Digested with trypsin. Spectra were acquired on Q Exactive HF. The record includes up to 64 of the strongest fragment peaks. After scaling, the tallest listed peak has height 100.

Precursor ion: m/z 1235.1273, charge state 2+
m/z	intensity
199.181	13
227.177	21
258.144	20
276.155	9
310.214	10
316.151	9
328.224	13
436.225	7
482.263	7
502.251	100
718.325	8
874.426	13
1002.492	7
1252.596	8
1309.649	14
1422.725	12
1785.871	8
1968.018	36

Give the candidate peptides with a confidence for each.
LITVDAADTFLGHLQGVTDPEEK - almost certain

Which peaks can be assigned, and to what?
276.155 y2+ +EK; 502.251 y4+ +PE; 718.325 y6+ +TD; 874.426 y8+ +GV; 1002.492 y9+ +Q; 1252.596 y11+ +HL; 1309.649 y12+ +G; 1422.725 y13+ +L; 1785.871 y16+ +DTF; 227.177 b2+ +LI; 328.224 b3+ +T; 1968.018 b19+; 258.144 y2-H2O+; 310.214 b3-H2O+; 199.181 a2+; 316.151 int(TVD)